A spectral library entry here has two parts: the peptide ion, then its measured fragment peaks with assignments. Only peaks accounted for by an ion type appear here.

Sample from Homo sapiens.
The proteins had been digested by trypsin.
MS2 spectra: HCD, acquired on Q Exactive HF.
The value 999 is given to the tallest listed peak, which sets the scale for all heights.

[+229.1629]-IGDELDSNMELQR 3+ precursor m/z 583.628
112.087 42 imm. R-NH3
158.092 86 y1-NH3
175.071 33 internal DS-CO
175.119 360 y1
185.056 56 internal DS-H2O
202.082 84 internal SN
203.066 30 internal DS
229.118 57 internal LD
230.170 283 tag ion
242.150 55 internal LQ
246.090 28 internal NM
261.090 70 internal ME
286.151 145 y2-NH3
303.177 116 y2
315.259 98 a1
343.254 152 b1
399.235 49 y3-NH3
400.275 77 b2
416.261 318 y3
515.302 999 b3
527.294 60 y4-H2O
528.277 29 y4-NH3
545.304 297 y4
616.350 302 a4
626.333 41 b4-H2O
644.345 924 b4
676.344 197 y5
729.434 63 a5
757.429 92 b5
773.360 51 y6-NH3
790.387 87 y6
860.393 62 y7-NH3
872.456 221 b6
877.419 116 y7
941.477 45 b7-H2O
959.489 29 b7
975.418 56 y8-NH3
992.446 68 y8
1073.528 37 b8
Confidence: 0.99

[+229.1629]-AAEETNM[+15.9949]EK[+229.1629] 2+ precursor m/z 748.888
230.170 978 tag ion
273.212 284 a1
301.207 348 b1
344.249 83 a2
372.244 220 b2
376.275 326 y1
473.292 114 a3
487.307 51 y2-H2O
501.287 309 b3
505.318 163 y2
588.355 160 y3-CH4SO
602.334 94 a4
630.329 320 b4
702.398 113 y4-CH4SO
703.379 54 a5
713.366 26 b5-H2O
716.887 999 precursor-CH4SO++
731.377 118 b5
803.445 173 y5-CH4SO
817.425 150 a6
827.408 31 b6-H2O
845.420 223 b6
928.457 95 b7-CH4SO
932.488 119 y6-CH4SO
1057.499 95 b8-CH4SO
1061.530 84 y7-CH4SO
1132.568 161 y8-CH4SO
Confidence: 0.99

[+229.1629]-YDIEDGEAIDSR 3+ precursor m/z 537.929
112.087 60 imm. R-NH3
136.076 131 imm. Y
158.092 147 y1-NH3
175.119 311 y1
230.170 558 tag ion
245.124 97 y2-NH3
262.151 846 y2
377.178 164 y3
393.233 105 b1
490.261 60 y4
508.260 999 b2
561.299 179 y5
593.349 65 a3
621.344 257 b3
747.362 81 y7
750.387 135 b4
865.413 106 b5
922.436 64 b6
Confidence: 0.99